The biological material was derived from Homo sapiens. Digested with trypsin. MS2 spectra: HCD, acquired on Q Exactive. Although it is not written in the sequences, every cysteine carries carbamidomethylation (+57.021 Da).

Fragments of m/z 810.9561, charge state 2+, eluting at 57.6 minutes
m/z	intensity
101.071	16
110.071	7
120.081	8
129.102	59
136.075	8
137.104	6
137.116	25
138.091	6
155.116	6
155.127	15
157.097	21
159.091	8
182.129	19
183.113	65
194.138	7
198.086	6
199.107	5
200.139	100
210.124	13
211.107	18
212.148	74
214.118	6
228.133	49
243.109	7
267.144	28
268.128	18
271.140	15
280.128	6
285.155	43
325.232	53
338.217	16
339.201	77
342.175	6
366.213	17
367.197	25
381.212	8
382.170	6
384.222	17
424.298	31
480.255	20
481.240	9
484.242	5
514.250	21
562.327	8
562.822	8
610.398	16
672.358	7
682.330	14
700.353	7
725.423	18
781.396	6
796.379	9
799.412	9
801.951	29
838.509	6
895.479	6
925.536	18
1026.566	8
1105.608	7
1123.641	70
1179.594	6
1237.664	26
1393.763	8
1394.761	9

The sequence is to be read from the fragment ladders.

The 2+ precursor ion, m/z 810.9561, has neutral mass 1619.898 Da.

Start at 19.018 (water plus a proton) and follow the y series from the C-terminus:
y1 155.127: +136.109 = K(+8.01)
y2 212.148: +57.021 = G
y3 325.232: +113.084 = L/I
y4 424.298: +99.066 = V
y6 610.398: +186.100 = maybe S + V; order not shown
y7 725.423: +115.025 = D
y8 838.509: +113.086 = L/I
y9 925.536: +87.027 = S
y11 1123.641: +198.105 = maybe P + T; order not shown
y12 1237.664: +114.023 = N
y? 1393.763: +156.099 = maybe R, or G + V; order not shown
Interval from the last y ion to the full peptide (MH+): 227.14 = maybe A + R, or L/I + N, or Q + V; order not shown

b ions, from the N-terminus, starting at a proton (1.007):
b2 228.133: +227.126 = maybe A + R, or L/I + N, or Q + V; order not shown
b3 285.155: +57.022 = G
b4 384.222: +99.067 = V

So far the sequence reads <gap 227.126>GVN<gap 198.105>SLD<gap 186.100>VLGK[Label:13C(6)15N(2)], with masses in place of the unread parts. Read L as L or I.

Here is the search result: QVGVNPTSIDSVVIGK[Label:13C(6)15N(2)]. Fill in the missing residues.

QV accounts for the 227.126 gap (calc. 227.127).
PT accounts for the 198.105 gap (calc. 198.100).
SV accounts for the 186.100 gap (calc. 186.100).
The whole peptide comes to 1619.897 Da, against 1619.898 measured.

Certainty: 0.99
Identified fragments:
101.071,a1
129.102,int. VG-CO
137.116,y1-H2O
155.127,y1
157.097,int. VG
194.138,y2-H2O
199.107,int. PT
200.139,a2
210.124,b2-H2O
211.107,b2-NH3
212.148,y2
214.118,int. VN
228.133,b2
267.144,b3-H2O
268.128,b3-NH3
271.140,int. GVN
285.155,b3
325.232,y3
366.213,b4-H2O
367.197,b4-NH3
384.222,b4
424.298,y4
480.255,b5-H2O
481.240,b5-NH3
514.250,int. PTSID
562.327,y11(2+)
610.398,y6
725.423,y7
801.951,prec-H2O(2+)
838.509,y8
925.536,y9
1123.641,y11
1179.594,b12-H2O
1237.664,y12
1393.763,y14
1394.761,y14 13C